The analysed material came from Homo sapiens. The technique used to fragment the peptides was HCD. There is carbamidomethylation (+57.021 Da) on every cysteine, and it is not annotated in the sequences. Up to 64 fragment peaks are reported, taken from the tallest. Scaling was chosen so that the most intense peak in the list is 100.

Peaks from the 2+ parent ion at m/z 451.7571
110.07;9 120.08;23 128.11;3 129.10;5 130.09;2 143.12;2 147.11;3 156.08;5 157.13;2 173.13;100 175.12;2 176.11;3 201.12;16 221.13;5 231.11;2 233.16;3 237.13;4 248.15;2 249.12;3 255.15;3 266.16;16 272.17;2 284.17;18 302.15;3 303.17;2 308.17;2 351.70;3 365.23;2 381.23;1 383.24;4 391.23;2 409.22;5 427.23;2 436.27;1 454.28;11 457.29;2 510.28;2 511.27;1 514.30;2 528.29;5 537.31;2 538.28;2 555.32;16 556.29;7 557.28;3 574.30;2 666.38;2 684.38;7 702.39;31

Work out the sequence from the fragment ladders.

With a charge of 2+, the precursor at m/z 451.7571 amounts to 901.500 Da as a neutral molecule.

For the y series, read from the C-terminus and start from water plus a proton (19.018):
y1 147.11: +128.09 = K
y2 284.17: +137.06 = H
y3 383.24: +99.07 = V
y4 454.28: +71.04 = A
y5 555.32: +101.04 = T
y6 702.39: +147.07 = F
From the final y ion to the full peptide (MH+): 200.12 = possibly L/I + S, or T + V

From these steps alone: [200.12 Da]FTAVHK.

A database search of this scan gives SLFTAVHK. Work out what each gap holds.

200.12 Da is SL, whose residues add up to 200.116.
Calculated mass 901.502 Da; observed 901.500 Da.

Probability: 0.99
Peak assignments: imm H 110.07 | imm F 120.08 | y1-H2O 129.10 | y1-NH3 130.09 | y1 147.11 | a2 173.13 | b2 201.12 | int FT-CO 221.13 | int FT-H2O 231.11 | int VH 237.13 | int FT 249.12 | y2-H2O 266.16 | y2 284.17 | int AVH 308.17 | y6^2 351.70 | y3-H2O 365.23 | y3 383.24 | int TAVH 409.22 | y4-H2O 436.27 | y4 454.28 | y5-H2O 537.31 | y5 555.32 | y6-H2O 684.38 | y6 702.39